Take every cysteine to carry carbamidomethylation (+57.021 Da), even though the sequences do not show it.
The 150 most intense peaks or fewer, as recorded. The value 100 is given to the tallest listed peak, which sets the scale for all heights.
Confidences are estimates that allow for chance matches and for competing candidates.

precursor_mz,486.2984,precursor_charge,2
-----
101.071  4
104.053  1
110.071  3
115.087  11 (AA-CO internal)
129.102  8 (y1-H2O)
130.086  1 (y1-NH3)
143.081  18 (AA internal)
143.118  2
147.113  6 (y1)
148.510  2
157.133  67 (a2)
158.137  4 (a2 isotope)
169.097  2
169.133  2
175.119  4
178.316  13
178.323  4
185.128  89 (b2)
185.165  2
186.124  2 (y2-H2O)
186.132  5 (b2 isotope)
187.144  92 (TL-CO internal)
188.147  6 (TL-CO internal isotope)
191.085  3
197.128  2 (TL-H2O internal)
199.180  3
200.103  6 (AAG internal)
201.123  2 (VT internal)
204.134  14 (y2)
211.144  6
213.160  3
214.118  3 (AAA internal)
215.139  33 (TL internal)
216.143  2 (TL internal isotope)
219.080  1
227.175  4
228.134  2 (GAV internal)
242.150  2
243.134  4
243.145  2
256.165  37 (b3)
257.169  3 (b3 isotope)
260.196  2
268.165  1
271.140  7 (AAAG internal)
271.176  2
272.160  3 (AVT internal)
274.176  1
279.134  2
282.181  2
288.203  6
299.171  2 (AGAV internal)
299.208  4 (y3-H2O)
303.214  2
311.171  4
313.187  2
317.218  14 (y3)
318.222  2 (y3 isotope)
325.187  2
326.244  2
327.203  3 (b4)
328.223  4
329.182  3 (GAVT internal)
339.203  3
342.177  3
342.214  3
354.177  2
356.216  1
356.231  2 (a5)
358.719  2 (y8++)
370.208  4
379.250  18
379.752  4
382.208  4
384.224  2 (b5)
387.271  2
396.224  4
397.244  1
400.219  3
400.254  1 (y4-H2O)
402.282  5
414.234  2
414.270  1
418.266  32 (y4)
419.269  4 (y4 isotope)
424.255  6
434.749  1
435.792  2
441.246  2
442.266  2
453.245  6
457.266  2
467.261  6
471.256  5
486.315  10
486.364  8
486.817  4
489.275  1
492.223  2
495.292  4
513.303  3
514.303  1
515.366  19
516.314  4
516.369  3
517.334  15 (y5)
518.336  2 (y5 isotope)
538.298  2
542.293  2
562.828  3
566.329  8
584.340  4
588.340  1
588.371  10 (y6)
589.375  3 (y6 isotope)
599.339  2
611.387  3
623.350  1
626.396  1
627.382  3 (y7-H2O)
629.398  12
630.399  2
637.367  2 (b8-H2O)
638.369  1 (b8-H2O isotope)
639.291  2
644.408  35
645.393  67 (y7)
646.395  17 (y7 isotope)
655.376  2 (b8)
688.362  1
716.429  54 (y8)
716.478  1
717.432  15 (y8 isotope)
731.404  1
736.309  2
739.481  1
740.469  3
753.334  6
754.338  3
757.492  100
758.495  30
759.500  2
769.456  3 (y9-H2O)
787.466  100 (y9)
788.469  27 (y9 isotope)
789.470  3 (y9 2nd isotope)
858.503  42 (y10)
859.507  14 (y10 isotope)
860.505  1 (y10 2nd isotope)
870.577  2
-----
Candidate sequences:
- LAAAGAVTLGK (very strong, 99%)
Mods: none | Molecular formula: C43H78N12O13 | Calculated monoisotopic mass: 970.5811 Da | Precursor error: +1.1 ppm | Intensity explained: 64% | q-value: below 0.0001 | Order not shown by the fragments: none

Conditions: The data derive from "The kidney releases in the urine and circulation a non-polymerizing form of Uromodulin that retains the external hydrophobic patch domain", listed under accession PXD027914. Sample conditions: organism: Homo sapiens; method: Orbitrap Fusion Lumos, trypsin digest, EThcD. The peptides result from digestion with trypsin. Which fragmentation method? HCD.